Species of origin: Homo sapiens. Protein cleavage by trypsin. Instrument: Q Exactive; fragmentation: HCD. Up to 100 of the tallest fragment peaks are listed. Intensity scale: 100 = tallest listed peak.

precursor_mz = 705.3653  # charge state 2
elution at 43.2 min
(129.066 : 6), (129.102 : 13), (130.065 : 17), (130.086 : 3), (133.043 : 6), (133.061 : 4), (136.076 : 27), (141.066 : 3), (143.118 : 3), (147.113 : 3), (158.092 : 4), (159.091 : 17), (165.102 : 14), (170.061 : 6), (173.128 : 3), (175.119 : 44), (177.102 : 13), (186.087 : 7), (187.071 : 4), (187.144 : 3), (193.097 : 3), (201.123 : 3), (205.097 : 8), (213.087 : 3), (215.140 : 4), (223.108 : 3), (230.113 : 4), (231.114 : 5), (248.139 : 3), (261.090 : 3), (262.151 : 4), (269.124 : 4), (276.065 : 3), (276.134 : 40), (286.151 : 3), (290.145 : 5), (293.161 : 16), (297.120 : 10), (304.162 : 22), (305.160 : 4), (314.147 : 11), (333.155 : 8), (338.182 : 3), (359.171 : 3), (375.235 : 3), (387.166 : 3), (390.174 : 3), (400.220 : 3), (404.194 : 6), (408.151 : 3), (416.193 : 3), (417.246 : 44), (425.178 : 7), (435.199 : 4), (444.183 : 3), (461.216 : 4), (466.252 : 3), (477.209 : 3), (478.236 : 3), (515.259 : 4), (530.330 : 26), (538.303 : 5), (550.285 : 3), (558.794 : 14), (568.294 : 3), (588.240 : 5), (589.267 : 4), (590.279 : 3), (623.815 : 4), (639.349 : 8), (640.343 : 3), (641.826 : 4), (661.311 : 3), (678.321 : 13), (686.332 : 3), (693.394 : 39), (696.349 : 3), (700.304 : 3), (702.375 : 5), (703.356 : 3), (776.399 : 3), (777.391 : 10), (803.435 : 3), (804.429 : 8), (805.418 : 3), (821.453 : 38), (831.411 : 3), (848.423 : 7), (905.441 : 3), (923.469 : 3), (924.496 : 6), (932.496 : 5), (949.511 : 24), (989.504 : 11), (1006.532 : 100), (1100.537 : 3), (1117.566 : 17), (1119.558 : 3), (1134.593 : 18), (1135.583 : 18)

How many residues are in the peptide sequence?
Its length is 12 residues.

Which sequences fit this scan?
AGFQGQQYILER
Estimated confidence: very high, 99%
Alternatives: none found

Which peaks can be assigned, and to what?
mz,ion
129.066,b2
136.076,imm. Y
158.092,y1-17
175.119,y1
177.102,int. GF-28
186.087,int. QG
205.097,int. GF
248.139,a3
276.134,b3
286.151,y2-18
304.162,y2
314.147,int. QGQ
333.155,int. GFQ
387.166,b4-17
400.220,y3-17
404.194,b4
417.246,y3
461.216,b5
466.252,y7-18^2+
477.209,int. GQQY
530.330,y4
558.794,y9-18^2+
693.394,y5
700.304,b7-17
803.435,y6-18
804.429,y6-17
821.453,y6
949.511,y7
989.504,y8-17
1006.532,y8
1117.566,y9-17
1134.593,y9